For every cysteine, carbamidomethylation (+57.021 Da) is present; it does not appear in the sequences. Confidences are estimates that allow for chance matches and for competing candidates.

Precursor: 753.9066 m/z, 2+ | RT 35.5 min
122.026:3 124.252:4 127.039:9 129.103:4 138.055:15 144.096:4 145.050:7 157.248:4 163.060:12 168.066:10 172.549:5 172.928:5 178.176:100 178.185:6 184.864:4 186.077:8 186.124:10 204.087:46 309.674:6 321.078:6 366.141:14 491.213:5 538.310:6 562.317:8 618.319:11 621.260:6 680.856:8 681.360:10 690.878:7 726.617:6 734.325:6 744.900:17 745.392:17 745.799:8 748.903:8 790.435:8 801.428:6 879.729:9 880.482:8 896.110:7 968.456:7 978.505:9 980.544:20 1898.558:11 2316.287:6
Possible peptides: {"GKTTETVLDSQVTK": 0.65}
Measured neutral mass: 1505.799 Da
What each peak is:
122.026 3 ?
124.252 4 ?
127.039 9 ?
129.103 4 y1-18
138.055 15 ?
144.096 4 ?
145.050 7 ?
157.248 4 ?
163.060 12 ?
168.066 10 ?
172.549 5 ?
172.928 5 ?
178.176 100 ?
178.185 6 ?
184.864 4 ?
186.077 8 ?
186.124 10 b2
204.087 46 ?
309.674 6 ?
321.078 6 ?
366.141 14 ?
491.213 5 ?
538.310 6 ?
562.317 8 y5
618.319 11 b6
621.260 6 ?
680.856 8 b13(2+)
681.360 10 b13(2+) iso1
690.878 7 ?
726.617 6 ?
734.325 6 ?
744.900 17 precursor-18(2+)
745.392 17 precursor-17(2+)
745.799 8 ?
748.903 8 ?
790.435 8 y7
801.428 6 ?
879.729 9 ?
880.482 8 ?
896.110 7 ?
968.456 7 ?
978.505 9 ?
980.544 20 ?
1898.558 11 ?
2316.287 6 ?

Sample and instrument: The proteins had been digested by trypsin. For these measurements the instrument was Orbitrap Fusion Lumos and fragmentation was done by HCD.